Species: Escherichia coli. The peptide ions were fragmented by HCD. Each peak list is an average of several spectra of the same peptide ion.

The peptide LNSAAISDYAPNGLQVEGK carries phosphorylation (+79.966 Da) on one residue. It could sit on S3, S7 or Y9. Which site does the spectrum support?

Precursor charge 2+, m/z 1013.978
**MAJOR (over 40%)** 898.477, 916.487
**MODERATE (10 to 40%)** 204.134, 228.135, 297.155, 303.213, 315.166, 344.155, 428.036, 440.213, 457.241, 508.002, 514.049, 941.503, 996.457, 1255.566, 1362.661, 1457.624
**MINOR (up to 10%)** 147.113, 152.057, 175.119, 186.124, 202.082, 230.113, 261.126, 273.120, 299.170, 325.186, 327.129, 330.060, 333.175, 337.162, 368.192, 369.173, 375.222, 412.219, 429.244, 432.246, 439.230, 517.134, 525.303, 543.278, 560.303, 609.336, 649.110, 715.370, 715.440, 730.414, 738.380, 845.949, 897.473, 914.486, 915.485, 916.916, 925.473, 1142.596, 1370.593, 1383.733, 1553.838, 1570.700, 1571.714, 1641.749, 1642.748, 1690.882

Y9 accounts for y11 at 1255.566 and y12 at 1370.593, which S7 cannot do. Y9, not S3, is consistent with b5 at 457.241, y11 at 1255.566 and y13 at 1457.624. LNSAAISDY[Phospho]APNGLQVEGK, with Y9 as the site.

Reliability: near certain, 99%
Annotation: 147.113 is y1 | 186.124 is y2-H2O | 204.134 is y2 | 228.135 is b2 | 230.113 is SAA internal | 273.120 is NSA internal | 297.155 is b3-H2O | 299.170 is GLQ internal | 315.166 is b3 | 333.175 is y3 | 344.155 is NSAA internal | 368.192 is b4-H2O | 369.173 is b4-NH3 | 429.244 is a5 | 432.246 is y4 | 439.230 is b5-H2O | 440.213 is b5-NH3 | 457.241 is b5 | 517.134 is SDY[Phospho]A internal | 543.278 is y5-NH3 | 560.303 is y5 | 609.336 is PNGLQV internal | 730.414 is y7 | 941.503 is y9 | 1255.566 is y11 | 1370.593 is y12 | 1457.624 is y13 | 1570.700 is y14 | 1571.714 is y14 iso1 | 1641.749 is y15 | 1642.748 is y15 iso1